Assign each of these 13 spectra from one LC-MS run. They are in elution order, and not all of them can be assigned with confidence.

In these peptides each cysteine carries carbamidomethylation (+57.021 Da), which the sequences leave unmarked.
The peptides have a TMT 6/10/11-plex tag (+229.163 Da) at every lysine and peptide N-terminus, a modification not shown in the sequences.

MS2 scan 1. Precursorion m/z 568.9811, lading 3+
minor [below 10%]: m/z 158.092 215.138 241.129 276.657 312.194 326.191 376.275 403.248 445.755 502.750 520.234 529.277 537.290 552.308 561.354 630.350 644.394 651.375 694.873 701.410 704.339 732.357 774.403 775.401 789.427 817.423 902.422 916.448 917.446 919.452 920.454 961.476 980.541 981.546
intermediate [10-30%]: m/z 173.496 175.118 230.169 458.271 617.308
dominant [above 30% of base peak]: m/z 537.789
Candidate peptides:
1. SKEQAEQEAAR (90%)
Matched peaks:
y1 175.118
y8 902.422
b7++ 630.350
b8++ 694.873
y1-NH3 158.092
cleaved tag 230.169

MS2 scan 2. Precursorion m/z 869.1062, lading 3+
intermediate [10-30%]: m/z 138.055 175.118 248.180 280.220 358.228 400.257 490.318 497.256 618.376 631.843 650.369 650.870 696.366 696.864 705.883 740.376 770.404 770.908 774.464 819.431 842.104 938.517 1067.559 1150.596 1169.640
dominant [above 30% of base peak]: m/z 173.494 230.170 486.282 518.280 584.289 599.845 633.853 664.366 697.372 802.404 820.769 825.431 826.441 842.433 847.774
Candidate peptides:
1. KM[Oxidation]EGDLNEM[Oxidation]EIQLSHANR (99%)
Matched peaks:
y1 175.118
y4 497.256
y5 584.289
y6 697.372
y7 825.431
y8 938.517
y9 1067.559
b5++ 518.280
b7++ 631.843
b8++ 696.366
y10-CH4SO 1150.596
precursor-CH4SO+++ 847.774
cleaved tag 230.170
b8++ iso1 696.864

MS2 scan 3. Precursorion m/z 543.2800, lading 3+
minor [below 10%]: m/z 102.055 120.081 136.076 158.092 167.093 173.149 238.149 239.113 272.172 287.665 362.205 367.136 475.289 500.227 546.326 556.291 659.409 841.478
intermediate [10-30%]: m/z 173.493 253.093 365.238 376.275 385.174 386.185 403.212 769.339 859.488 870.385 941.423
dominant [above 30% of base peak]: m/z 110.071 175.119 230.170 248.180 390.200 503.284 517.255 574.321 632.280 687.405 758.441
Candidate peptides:
1. CLALATHDNPMR (99%)
Matched peaks:
y1 175.119
y3 403.212
y4 517.255
y5 632.280
y6 769.339
y6++ 385.174
y7 870.385
y8 941.423
b1 390.200
b2 503.284
b3 574.321
b4 687.405
b5 758.441
b6 859.488
b8++ 556.291
y1-NH3 158.092
y3-NH3 386.185
y4-NH3 500.227
b6-H2O 841.478
a1 362.205
a2 475.289
a3 546.326
a4 659.409
internal-TH 239.113
internal-HD 253.093
internal-HDN 367.136
Imm-H 110.071
cleaved tag 230.170

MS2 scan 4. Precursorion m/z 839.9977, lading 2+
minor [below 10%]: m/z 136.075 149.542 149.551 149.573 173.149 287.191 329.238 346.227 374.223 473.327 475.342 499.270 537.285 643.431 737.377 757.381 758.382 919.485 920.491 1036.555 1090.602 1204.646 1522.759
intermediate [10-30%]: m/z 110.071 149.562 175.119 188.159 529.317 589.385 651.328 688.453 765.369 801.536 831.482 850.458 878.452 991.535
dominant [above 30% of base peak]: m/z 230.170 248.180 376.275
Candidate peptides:
1. GSYNNIIVNVK (99%)
Matched peaks:
y1 376.275
y2 475.342
y3 589.385
y4 688.453
y5 801.536
b1 287.191
b2 374.223
b3 537.285
b4 651.328
b5 765.369
b6 878.452
b7 991.535
b8 1090.602
b9 1204.646
a2 346.227
a5 737.377
a6 850.458
precursor-NH3++ 831.482
Imm-Y 136.075
cleaved tag 230.170

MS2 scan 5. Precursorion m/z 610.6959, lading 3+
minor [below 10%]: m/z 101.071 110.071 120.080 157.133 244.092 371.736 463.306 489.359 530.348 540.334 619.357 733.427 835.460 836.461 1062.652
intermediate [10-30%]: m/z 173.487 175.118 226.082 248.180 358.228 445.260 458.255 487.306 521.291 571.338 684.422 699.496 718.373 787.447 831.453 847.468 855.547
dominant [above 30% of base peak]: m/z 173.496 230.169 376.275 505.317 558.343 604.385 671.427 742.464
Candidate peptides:
1. QSILAIQNEVEK (99%)
Taxon: Sus scrofa
Matched peaks:
y1 376.275
y2 505.317
y3 604.385
y4 733.427
y5 847.468
b1 358.228
b2 445.260
b3 558.343
b4 671.427
b5 742.464
b6 855.547
y2-H2O 487.306
b3-H2O 540.334
a3 530.348
internal-NE-H2O 226.082
internal-NE 244.092
Imm-Q 101.071
cleaved tag 230.169

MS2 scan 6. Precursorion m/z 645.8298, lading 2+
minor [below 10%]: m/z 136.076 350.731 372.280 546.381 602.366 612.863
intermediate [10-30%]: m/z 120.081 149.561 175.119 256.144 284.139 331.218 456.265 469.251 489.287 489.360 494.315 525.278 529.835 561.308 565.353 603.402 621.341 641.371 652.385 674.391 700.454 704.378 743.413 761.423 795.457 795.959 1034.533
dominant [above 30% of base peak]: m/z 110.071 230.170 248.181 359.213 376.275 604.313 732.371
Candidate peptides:
1. TASDQPWSGL (90%)
Taxon: Sus scrofa
Matched peaks:
b1 331.218
b3 489.287
b4 604.313
b5 732.371
a5 704.378
cleaved tag 230.170
Another precursor seems to contribute: TETISFGSVSPGGIK/3 at m/z 646.70, with y1 376.275, y2 489.360, y3 546.381, b3 561.308, y4 603.402, b4 674.391, y5 700.454, b5 761.423

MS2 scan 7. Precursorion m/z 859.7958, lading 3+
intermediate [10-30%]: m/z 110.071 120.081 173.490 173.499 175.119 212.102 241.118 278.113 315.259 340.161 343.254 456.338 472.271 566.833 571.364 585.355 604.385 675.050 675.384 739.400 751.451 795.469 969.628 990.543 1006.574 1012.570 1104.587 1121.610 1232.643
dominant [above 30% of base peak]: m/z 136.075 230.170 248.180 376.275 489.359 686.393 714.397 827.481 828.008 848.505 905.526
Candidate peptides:
1. NQLEIYNQPNQTGPFDIK (99%)
Matched peaks:
y1 376.275
y2 489.359
y3 604.385
y4 751.451
y5 848.505
y6 905.526
y7 1006.574
b2 472.271
b3 585.355
b4 714.397
b5 827.481
b6 990.543
b7 1104.587
b8 1232.643
internal-PN 212.102
internal-YN 278.113
internal-NQP 340.161
Imm-F 120.081
Imm-Y 136.075
cleaved tag 230.170

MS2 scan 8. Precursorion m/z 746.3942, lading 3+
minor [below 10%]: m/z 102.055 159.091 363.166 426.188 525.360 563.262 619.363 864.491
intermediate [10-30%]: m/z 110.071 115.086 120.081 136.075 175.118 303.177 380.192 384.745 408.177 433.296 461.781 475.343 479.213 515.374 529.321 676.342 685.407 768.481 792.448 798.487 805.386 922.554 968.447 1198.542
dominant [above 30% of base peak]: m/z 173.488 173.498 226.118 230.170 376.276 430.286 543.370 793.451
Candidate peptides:
1. LSIPQATVTEYEIMEQR (99%)
Matched peaks:
y1 175.118
y2 303.177
y4 563.262
y5 676.342
y6 805.386
y7 968.447
y9 1198.542
b2 430.286
b3 543.370
b5 768.481
b3-H2O 525.360
b7-H2O 922.554
a3 515.374
Imm-E 102.055
Imm-Y 136.075
cleaved tag 230.170

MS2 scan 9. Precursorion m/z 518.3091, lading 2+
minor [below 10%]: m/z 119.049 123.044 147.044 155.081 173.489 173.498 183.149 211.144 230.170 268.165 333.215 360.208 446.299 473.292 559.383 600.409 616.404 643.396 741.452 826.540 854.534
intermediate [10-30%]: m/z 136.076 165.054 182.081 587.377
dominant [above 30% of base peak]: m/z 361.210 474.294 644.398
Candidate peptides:
1. MILGPLY (99%)
Matched peaks:
y1 182.081
b1 361.210
b2 474.294
b3 587.377
b4 644.398
b5 741.452
b6 854.534
a1 333.215
a2 446.299
a3 559.383
a4 616.404
a6 826.540
internal-GP 155.081
internal-PL-CO 183.149
internal-PL 211.144
internal-LGP 268.165
Imm-Y 136.076
cleaved tag 230.170

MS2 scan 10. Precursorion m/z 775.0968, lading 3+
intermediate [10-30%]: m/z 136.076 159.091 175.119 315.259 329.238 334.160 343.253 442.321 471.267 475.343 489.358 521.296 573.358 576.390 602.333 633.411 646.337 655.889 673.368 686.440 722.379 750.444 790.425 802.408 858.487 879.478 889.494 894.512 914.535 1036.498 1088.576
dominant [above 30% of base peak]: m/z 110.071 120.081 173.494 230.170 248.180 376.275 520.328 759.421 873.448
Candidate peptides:
1. ILYMMDEINNPALTVK (90%)
Matched peaks:
y1 376.275
y2 475.343
y3 576.390
b1 343.253
b4 750.444
a1 315.259
Imm-Y 136.076
cleaved tag 230.170

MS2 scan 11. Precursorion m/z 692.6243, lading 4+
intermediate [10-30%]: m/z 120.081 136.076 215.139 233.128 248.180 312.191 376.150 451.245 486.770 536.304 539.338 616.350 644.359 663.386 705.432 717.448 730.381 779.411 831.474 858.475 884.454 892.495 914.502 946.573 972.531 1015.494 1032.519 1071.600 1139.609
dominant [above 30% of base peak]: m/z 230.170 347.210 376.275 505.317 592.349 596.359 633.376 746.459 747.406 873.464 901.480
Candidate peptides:
1. WLDTQVVLAM[Oxidation]PYDTPVPGYK (90%)
Matched peaks:
y1 376.275
y2 539.338
y3 596.359
y4++ 347.210
b3 644.359
b5 873.464
b6 972.531
b7 1071.600
internal-PYD 376.150
Imm-Y 136.076
cleaved tag 230.170

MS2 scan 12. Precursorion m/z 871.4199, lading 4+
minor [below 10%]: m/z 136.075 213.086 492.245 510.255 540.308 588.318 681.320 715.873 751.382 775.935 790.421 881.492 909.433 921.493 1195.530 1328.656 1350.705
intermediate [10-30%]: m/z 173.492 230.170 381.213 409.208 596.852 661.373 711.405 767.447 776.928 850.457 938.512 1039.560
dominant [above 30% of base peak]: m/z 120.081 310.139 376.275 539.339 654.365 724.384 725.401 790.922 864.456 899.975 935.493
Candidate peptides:
1. ETQYVDDDFPTDFPAIAPFLADIDTSHGR (60%)
Matched peaks:
y12 1328.656
b3 588.318
b4 751.382
b5 850.457
b8 1195.530
Imm-F 120.081
Imm-Y 136.075
cleaved tag 230.170
Another precursor seems to contribute: FSKEEIEQM[Oxidation]FAAFPPDVTGNLDYK/4 at m/z 870.71, with y1 376.275, y2 539.339, y3 654.365, y4 767.447, y5 881.492, y6 938.512, y7 1039.560, y10 1350.705

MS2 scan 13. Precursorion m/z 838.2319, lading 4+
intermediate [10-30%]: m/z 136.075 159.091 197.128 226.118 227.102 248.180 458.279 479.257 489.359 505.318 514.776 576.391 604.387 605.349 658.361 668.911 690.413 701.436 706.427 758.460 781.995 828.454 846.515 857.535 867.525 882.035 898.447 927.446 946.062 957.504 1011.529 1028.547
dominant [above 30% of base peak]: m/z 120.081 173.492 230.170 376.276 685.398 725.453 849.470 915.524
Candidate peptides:
1. IGLVRPGTALELLEAQAATGFIVDPVSNLR (90%)
Matched peaks:
y6 685.398
b10++ 604.387
b11++ 668.911
b12++ 725.453
b13++ 781.995
b14++ 846.515
b15++ 882.035
b16++ 946.062
Imm-F 120.081
cleaved tag 230.170
Another precursor seems to contribute: EVFPFPEVSQDELNEINQFVGPVEK/4 at m/z 837.94, with y1 376.276, b2 458.279, y2 505.318, b3 605.349, y4 701.436, y5 758.460, b5 849.470

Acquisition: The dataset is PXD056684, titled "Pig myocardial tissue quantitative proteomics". Organism: Sus scrofa domesticus. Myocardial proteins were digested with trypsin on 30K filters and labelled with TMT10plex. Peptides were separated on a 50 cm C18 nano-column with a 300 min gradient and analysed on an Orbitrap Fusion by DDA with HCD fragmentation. Recorded for this sample: strain: Large White; material: myocardial tissue. Cleaved with trypsin. Peptides were fragmented with HCD and the spectra were recorded on Orbitrap Fusion.